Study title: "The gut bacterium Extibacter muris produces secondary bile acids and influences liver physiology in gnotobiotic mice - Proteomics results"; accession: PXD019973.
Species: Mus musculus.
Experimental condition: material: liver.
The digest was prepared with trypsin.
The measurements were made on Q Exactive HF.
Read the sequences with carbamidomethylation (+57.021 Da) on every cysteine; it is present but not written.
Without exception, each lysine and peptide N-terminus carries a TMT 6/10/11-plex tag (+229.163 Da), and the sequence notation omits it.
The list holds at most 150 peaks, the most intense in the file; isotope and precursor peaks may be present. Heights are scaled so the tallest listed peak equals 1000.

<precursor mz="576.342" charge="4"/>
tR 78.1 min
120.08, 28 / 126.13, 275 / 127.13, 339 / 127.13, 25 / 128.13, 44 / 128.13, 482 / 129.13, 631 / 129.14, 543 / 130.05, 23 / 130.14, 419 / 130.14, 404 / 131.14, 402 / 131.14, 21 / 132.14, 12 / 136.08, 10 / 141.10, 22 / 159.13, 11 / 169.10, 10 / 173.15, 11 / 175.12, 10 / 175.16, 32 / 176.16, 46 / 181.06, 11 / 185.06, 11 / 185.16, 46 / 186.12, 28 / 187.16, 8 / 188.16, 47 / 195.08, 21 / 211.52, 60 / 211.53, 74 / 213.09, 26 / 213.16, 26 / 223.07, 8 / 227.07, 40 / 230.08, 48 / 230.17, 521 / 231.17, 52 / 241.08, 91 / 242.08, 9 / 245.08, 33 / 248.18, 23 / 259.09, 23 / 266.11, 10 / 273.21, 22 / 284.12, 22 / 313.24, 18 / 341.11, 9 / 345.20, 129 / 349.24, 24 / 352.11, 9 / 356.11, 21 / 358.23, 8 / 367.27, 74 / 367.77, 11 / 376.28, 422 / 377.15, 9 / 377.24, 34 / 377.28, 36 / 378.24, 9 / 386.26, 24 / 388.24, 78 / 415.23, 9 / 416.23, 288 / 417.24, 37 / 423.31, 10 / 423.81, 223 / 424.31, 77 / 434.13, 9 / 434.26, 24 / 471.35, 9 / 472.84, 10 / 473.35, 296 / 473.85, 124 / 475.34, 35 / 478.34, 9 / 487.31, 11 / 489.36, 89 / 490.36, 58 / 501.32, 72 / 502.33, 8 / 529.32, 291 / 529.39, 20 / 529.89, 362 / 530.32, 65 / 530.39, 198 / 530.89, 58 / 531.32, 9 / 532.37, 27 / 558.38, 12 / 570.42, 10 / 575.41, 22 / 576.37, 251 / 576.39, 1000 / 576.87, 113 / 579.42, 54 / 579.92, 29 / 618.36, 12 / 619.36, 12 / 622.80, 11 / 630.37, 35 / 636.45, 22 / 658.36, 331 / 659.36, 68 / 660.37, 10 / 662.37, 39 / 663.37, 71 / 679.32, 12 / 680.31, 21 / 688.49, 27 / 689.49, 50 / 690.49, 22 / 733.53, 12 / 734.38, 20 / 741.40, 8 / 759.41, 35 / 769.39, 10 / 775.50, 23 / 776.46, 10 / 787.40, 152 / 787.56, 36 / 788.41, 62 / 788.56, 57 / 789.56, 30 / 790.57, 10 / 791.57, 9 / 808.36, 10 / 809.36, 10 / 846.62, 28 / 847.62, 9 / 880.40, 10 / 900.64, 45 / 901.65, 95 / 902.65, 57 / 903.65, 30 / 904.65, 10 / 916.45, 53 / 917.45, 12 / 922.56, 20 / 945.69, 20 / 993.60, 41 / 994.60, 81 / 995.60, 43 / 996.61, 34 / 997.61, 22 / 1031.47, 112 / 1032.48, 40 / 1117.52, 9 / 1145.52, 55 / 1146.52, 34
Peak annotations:
376.28 y1
733.53 y2
367.27 y2++
846.62 y3
423.81 y3++
945.69 y4
473.35 y4++
529.89 y5++
579.42 y6++
636.45 y7++
345.20 b1
416.23 b2
529.32 b3
658.36 b4
787.40 b5
916.45 b6
1031.47 b7
1145.52 b8
769.39 b5-H2O
388.24 a2
501.32 a3
630.37 a4
759.41 a5
1117.52 a8
185.16 int. VL-CO
213.16 int. VL
227.07 int. ED-H2O
230.08 int. DN
241.08 int. EE-H2O
245.08 int. ED
259.09 int. EE
471.35 int. LK
570.42 int. VLK
230.17 tag ion
126.13 tag reporter
127.13 tag reporter
127.13 tag reporter
128.13 tag reporter
128.13 tag reporter
129.13 tag reporter
129.14 tag reporter
130.14 tag reporter
130.14 tag reporter
131.14 tag reporter
131.14 tag reporter
132.14 tag reporter isotope
231.17 tag ion isotope
242.08 int. EE-H2O isotope
367.77 y2++ isotope
377.28 y1 isotope
417.24 b2 isotope
424.31 y3++ isotope
473.85 y4++ isotope
502.33 a3 isotope
530.32 b3 isotope
530.39 y5++ isotope
530.89 y5++ 2nd isotope
531.32 b3 2nd isotope
579.92 y6++ isotope
659.36 b4 isotope
660.37 b4 2nd isotope
788.41 b5 isotope
847.62 y3 isotope
917.45 b6 isotope
1032.48 b7 isotope
1146.52 b8 isotope
Potential peptides:
1. DALEEEDNVLVLKK (very strong, 99%)
Explained intensity: 71% | Backbone bonds with an ion: 13 of 13 | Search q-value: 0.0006 | From protein: Protein disulfide-isomerase (P4hb, P09103) | Location: 20-33 | Protein's organism: Mus musculus | Cleavage: one end was not made by the enzyme | Residues whose order the peaks leave open: none